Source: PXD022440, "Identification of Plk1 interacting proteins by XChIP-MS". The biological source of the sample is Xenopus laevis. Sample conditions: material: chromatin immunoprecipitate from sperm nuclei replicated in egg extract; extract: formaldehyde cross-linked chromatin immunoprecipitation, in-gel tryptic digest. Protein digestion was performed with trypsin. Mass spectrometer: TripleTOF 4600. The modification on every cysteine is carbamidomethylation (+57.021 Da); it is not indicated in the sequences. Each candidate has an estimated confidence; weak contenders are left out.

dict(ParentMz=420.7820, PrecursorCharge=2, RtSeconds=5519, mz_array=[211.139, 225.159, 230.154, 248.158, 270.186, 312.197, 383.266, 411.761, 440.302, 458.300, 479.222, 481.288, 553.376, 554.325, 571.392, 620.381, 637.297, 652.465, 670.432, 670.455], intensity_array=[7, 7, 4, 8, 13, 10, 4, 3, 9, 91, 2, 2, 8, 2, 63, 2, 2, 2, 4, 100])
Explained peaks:
ion	m/z
y2 +TK	248.158
y4 +PL	458.300
y5 +I	571.392
y6 +V	670.455
b3 +GLV	270.186
b4 +I	383.266
y2-18	230.154
y5-18	553.376
Best match: GLVIPLTK
Estimated confidence: 99%
PTMs: none
Error: +1.7 ppm
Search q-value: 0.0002
Precursor neutral mass: 839.549 Da
Residues whose order the peaks leave open: G1-L2, P5-L6, T7-K8